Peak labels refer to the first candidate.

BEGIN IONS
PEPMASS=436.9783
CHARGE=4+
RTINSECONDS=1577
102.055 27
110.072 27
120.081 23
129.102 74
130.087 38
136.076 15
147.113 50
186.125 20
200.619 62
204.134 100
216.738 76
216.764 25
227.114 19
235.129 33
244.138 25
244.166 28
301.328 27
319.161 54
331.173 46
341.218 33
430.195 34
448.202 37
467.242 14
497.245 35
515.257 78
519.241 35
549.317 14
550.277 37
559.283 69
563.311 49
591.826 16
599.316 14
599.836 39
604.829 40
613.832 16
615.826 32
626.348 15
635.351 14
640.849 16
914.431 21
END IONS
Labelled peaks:
  102.055 immonium E
  129.102 y1-H2O
  130.087 y1-NH3
  147.113 y1
  186.125 y2-H2O
  204.134 y2
  227.114 b2-NH3
  244.138 b2
  319.161 y3
  331.173 b3
  430.195 y4-H2O
  448.202 y4
  497.245 b5-H2O
  515.257 b5
  519.241 y5
  550.277 y11-H2O(2+)
  559.283 y11(2+)
  563.311 b11(2+)
  604.829 b12-H2O(2+)
  613.832 b12(2+)
  615.826 y12(2+)
Peptide matches:
* SRSPSLNRLGGTAEDGK - firm
Chemical formula: C70H121N25O27
Error: -1.3 ppm
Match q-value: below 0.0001
Source protein: SH3 and multiple ankyrin repeat domains protein 2 (Shank2, Q80Z38)
Residues: 94-110
Species: Mus musculus
Observed mass: 1743.884 Da

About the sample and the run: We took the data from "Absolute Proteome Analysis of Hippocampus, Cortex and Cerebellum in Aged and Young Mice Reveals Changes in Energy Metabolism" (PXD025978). Biological source: Mus musculus. Sample details: strain: C57BL/10J; extract: SDS lysate, MED FASP LysC and trypsin digest. The sample was digested using trypsin. Spectra were recorded on Q Exactive HF using HCD fragmentation.